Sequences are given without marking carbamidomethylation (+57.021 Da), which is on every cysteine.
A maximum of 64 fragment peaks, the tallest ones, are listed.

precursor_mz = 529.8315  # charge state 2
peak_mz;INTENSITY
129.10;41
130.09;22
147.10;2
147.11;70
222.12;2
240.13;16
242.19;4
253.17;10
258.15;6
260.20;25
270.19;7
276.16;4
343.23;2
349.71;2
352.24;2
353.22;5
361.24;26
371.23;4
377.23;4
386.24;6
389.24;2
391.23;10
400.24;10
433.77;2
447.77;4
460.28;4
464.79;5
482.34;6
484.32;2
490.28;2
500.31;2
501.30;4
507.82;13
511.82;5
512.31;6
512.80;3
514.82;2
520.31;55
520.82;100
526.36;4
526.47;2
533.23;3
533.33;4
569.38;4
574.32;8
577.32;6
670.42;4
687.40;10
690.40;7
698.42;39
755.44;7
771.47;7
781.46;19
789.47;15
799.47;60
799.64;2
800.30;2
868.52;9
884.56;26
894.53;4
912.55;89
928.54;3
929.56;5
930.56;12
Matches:
#1 LRVLSETLK (prob. 99%)
Chemical formula: C47H87N13O14
Precursor mass error: -1.0 ppm
Explained intensity: 73%
Cleavages seen: 7 of 8
Measured neutral mass: 1057.648 Da
Order not shown by the fragments: L1-R2
Ions assigned:
147.11  y1+ +K
260.20  y2+ +L
361.24  y3+ +T
577.32  y5+ +SE
690.40  y6+ +L
789.47  y7+ +V
270.19  b2+ +LR
482.34  b4+ +VL
569.38  b5+ +S
698.42  b6+ +E
349.71  b6++
799.47  b7+ +T
400.24  b7++
912.55  b8+ +L
129.10  y1-H2O+
130.09  y1-NH3+
242.19  y2-H2O+
343.23  y3-H2O+
928.54  y8-NH3+
253.17  b2-NH3+
352.24  b3-NH3+
781.46  b7-H2O+
391.23  b7-H2O++
894.53  b8-H2O+
447.77  b8-H2O++
771.47  a7+
884.56  a8+
520.82  precursor-H2O++

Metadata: Conditions of this sample: run type: standard. The experiment used HCD for fragmentation. Material: synthetic peptides.